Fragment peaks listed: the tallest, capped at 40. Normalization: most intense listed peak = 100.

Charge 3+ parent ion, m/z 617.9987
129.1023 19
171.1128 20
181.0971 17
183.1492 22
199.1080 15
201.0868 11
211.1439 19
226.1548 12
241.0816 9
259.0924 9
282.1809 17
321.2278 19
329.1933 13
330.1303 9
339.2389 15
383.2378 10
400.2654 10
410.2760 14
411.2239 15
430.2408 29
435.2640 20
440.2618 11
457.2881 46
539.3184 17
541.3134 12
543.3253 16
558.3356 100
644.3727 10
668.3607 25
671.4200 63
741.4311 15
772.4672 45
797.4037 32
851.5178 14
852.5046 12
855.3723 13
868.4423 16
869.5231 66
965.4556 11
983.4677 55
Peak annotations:
y3 +PRK: 400.2654
y4 +G: 457.2881
y5 +T: 558.3356
y6 +L: 671.4200
y7 +T: 772.4672
y8 +P: 869.5231
y8^2: 435.2640
b2 +KP: 226.1548
b3 +L: 339.2389
b4 +A: 410.2760
b5 +E: 539.3184
b6 +E: 668.3607
b7 +E: 797.4037
b8 +A: 868.4423
b9 +D: 983.4677
y1-H2O: 129.1023
y3-NH3: 383.2378
y4-NH3: 440.2618
y5-NH3: 541.3134
b3-H2O: 321.2278
b9-H2O: 965.4556
internal PT-CO: 171.1128
internal PT-H2O: 181.0971
internal PL-CO: 183.1492
internal PT: 199.1080
internal AE: 201.0868
internal PL: 211.1439
internal EE-H2O: 241.0816
internal EE: 259.0924
internal PLA: 282.1809
internal AEE: 330.1303
internal PLAE: 411.2239
Peptide: KPLAEEEADPTLTGPRK [99%]
Mods: none
Theoretical neutral mass: 1850.9738 Da
Backbone bonds with an ion: 13 of 16
Stretches of unproven order: K1-P2, P15-K17

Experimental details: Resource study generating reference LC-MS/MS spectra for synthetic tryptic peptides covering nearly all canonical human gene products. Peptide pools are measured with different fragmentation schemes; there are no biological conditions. The sample: run type: standard. Fragmented using HCD. These are synthetic peptides, not a digest.